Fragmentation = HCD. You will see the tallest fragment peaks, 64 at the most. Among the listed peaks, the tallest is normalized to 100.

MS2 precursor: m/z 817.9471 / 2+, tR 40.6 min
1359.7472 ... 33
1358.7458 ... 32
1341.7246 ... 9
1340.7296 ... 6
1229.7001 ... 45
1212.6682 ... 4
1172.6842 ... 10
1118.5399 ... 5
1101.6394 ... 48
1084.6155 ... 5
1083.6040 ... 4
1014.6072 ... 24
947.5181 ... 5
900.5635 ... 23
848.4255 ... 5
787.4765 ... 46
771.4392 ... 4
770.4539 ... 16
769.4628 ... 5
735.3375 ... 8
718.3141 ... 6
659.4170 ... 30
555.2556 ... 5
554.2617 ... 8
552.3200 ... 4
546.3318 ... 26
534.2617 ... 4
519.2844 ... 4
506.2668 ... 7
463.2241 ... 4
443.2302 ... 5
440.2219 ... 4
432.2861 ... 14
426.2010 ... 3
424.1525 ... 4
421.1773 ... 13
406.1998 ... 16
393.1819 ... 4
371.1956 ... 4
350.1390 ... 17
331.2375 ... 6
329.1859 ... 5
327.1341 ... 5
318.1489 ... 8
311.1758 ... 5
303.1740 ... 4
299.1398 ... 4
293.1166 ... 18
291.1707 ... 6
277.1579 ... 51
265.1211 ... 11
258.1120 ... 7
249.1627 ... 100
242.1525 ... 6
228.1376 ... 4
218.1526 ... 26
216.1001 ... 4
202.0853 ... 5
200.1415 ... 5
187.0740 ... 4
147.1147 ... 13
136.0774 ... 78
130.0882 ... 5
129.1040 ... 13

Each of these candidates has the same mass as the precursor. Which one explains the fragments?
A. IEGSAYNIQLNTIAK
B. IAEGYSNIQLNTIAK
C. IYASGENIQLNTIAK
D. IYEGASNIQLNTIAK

It is D, IYEGASNIQLNTIAK. For the b and y ions, the match counts are 11 for A, 14 for B, 13 for C and 19 for D.

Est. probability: 99%
Marked peaks:
mz,ion
129.10,y1-H2O
130.09,y1-NH3
136.08,immonium Y
147.11,y1
187.07,internal EG
200.14,y2-H2O
202.09,internal SN
216.10,internal NT
218.15,y2
228.14,internal NI
242.15,internal IQ
249.16,a2
258.11,internal EGA
265.12,internal YE-CO
277.16,b2
293.12,internal YE
311.18,internal LNT-H2O
329.19,internal LNT
331.24,y3
350.14,internal YEG
406.20,b3
421.18,internal YEGA
432.29,y4
443.23,internal SNIQ
463.22,b4
506.27,a5
534.26,b5
546.33,y5
659.42,y6
718.31,b7-NH3
735.34,b7
769.46,y7-H2O
770.45,y7-NH3
787.48,y7
848.43,b8
900.56,y8
1014.61,y9
1084.62,y10-NH3
1101.64,y10
1172.68,y11
1212.67,y12-NH3
1229.70,y12
1340.73,y13-H2O
1341.72,y13-NH3
1358.75,y13
1359.75,y13 iso1